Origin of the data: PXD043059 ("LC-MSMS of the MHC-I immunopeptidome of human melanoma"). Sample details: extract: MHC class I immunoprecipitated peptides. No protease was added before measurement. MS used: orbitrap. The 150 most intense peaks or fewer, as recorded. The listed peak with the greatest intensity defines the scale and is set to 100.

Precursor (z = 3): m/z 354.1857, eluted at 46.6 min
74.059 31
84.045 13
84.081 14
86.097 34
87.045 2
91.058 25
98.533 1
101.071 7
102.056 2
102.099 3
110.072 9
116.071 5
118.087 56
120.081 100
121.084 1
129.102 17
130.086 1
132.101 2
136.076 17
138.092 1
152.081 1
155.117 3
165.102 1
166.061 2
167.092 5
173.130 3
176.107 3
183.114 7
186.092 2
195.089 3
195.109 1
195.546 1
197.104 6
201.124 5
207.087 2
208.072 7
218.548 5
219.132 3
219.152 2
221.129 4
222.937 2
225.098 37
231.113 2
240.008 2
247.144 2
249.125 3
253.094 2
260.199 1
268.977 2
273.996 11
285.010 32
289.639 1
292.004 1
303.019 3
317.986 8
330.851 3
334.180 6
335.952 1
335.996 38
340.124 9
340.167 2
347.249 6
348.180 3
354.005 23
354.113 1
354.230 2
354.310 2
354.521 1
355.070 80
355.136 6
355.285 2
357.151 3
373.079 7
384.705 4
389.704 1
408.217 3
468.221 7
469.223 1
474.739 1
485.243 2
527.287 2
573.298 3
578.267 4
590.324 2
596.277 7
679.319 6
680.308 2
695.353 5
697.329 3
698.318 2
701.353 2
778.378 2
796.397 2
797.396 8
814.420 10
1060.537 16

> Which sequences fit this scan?
1. SHDKQVFTV (prob. 0.99)

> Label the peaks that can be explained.
118.087 y1
219.132 y2
225.098 b2
340.124 b3
468.221 b4
596.277 b5
695.353 b6
348.180 b6(2+)
201.124 y2-H2O
207.087 b2-H2O
578.267 b5-H2O
289.639 b5-H2O(2+)
197.104 a2
1060.537 precursor
74.059 Imm-T
84.045 Imm-Q-NH3
84.081 Imm-K-NH3
101.071 Imm-Q
110.072 Imm-H
120.081 Imm-F
121.084 Imm-F M+1
469.223 b4 M+1

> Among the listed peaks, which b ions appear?
b2, b3, b4, b5 and b6.

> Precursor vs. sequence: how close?
Against the calculated m/z of 354.1856, the error is +0.3 ppm.

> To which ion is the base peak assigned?
Peak m/z 120.081 -> Imm-F: the immonium ion of phenylalanine.

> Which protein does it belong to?
Coiled-coil domain-containing protein 82 (CCDC82, Q8N4S0), residues 456 to 464.